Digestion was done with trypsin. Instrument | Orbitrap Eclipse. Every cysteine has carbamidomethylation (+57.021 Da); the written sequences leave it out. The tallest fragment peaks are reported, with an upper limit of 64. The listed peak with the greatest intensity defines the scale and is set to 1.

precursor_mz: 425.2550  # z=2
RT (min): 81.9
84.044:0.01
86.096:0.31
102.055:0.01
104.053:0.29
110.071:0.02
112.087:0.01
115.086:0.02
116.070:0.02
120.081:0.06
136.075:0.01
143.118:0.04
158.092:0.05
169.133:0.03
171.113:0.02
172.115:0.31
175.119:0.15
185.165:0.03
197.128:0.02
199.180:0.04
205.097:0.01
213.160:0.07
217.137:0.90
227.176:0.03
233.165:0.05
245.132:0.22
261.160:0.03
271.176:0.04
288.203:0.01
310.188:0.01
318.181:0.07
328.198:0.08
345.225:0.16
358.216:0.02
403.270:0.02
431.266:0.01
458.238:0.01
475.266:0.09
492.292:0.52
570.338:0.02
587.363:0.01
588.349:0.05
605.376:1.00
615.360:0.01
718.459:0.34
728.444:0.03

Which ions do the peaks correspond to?
mz,ion
175.119,y1
288.203,y2
345.225,y3
492.292,y4
605.376,y5
718.459,y6
245.132,b2
358.216,b3
158.092,y1-NH3
271.176,y2-NH3
328.198,y3-NH3
475.266,y4-NH3
588.349,y5-NH3
217.137,a2
143.118,internal GL-CO
171.113,internal GL
199.180,internal LL-CO
205.097,internal FG
227.176,internal LL
233.165,internal LF-CO
261.160,internal LF
318.181,internal LFG
431.266,internal LLFG
86.096,imm(L/I)
104.053,imm(M)
112.087,imm(R-NH3)
120.081,imm(F)

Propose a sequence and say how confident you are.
{"MLLFGLR": "very high, 99%"}

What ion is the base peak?
Identity of m/z 605.376: y5 - the last 5 residues (LFGLR), charge 1+.